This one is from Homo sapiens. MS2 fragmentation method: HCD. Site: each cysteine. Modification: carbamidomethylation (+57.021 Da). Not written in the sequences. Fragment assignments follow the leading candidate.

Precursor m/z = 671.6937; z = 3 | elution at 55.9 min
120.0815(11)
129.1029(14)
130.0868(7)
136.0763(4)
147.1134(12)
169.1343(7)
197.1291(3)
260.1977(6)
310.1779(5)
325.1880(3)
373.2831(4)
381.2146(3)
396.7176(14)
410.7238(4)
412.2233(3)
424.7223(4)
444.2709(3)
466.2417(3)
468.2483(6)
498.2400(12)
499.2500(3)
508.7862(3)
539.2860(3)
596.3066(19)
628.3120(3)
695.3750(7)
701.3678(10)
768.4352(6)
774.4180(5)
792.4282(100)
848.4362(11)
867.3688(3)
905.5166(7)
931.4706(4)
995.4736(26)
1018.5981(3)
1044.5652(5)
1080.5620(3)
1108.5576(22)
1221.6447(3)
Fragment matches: 120.0815 Imm-F, 129.1029 y1-18, 130.0868 y1-17, 147.1134 y1, 169.1343 PV-28 internal, 197.1291 PV internal, 325.1880 PVGA internal, 381.2146 y3, 396.7176 y8^2, 412.2233 PVGAS internal, 424.7223 b7^2, 444.2709 b4, 468.2483 y4, 498.2400 b8^2, 499.2500 PVGASS internal, 539.2860 y5, 596.3066 y6, 695.3750 y7, 701.3678 b6, 774.4180 y8-18, 792.4282 y8, 848.4362 b7, 905.5166 y9, 931.4706 b8-64, 995.4736 b8, 1018.5981 y10, 1044.5652 b9-64, 1080.5620 a9, 1108.5576 b9, 1221.6447 b10
Best match: KLAMQEFM[Oxidation]ILPVGASSFK
Certainty: almost certain, 99%
Elemental formula: C92H149N21O25S2
Theoretical neutral mass: 2012.0475 Da
Mass error: +5.8 ppm
From protein: Beta-enolase (ENO3, P13929)
Taxon: Homo sapiens